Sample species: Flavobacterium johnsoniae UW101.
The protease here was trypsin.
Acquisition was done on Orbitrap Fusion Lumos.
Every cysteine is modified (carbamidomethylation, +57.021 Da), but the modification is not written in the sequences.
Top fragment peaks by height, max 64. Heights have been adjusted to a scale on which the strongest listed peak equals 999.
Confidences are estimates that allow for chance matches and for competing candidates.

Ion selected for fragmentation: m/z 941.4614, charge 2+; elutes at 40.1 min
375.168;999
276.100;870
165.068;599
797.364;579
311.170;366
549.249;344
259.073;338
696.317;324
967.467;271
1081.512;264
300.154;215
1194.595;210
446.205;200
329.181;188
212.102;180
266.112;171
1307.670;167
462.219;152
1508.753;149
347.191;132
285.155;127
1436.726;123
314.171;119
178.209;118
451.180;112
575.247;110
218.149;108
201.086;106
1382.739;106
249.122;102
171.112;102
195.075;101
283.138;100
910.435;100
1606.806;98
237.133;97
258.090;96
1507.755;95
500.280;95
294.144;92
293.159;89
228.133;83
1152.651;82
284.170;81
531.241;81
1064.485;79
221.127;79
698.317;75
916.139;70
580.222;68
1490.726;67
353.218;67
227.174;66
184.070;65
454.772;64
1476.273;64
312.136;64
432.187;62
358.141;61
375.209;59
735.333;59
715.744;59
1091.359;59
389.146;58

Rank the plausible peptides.
M[Oxidation]QVAELLNGITFSDEAK - 99%

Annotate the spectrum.
375.168  b3
276.100  b2
797.364  y7
311.170  b3-64
549.249  y5
259.073  b2-17
696.317  y6
967.467  y9
1081.512  y10
300.154  VAE internal
1194.595  y11
446.205  b4
329.181  y3-18
212.102  b2-64
1307.670  y12
462.219  y4
1508.753  y14 isotope
347.191  y3
285.155  LNG internal
1436.726  y13
314.171  AEL internal
451.180  TFSD internal
575.247  b5
218.149  y2
201.086  AE internal
249.122  TF internal
171.112  VA internal
258.090  b2-18
1507.755  y14
228.133  QV internal
531.241  y5-18
1064.485  y10-17
221.127  TF-28 internal
1490.726  y14-17
227.174  LL internal
358.141  b3-17

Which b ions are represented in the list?
b2, b3, b4 and b5.

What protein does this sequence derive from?
Methionyl-tRNA formyltransferase (fmt, A5FNN7), residues 297 to 313.

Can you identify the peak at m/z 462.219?
Ion: y4. m/z: 462.219. Corresponds to the last 4 residues (DEAK), charge 1+.

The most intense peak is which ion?
Ion b3 is the peak at m/z 375.168: the first 3 residues (MQV), charge 1+.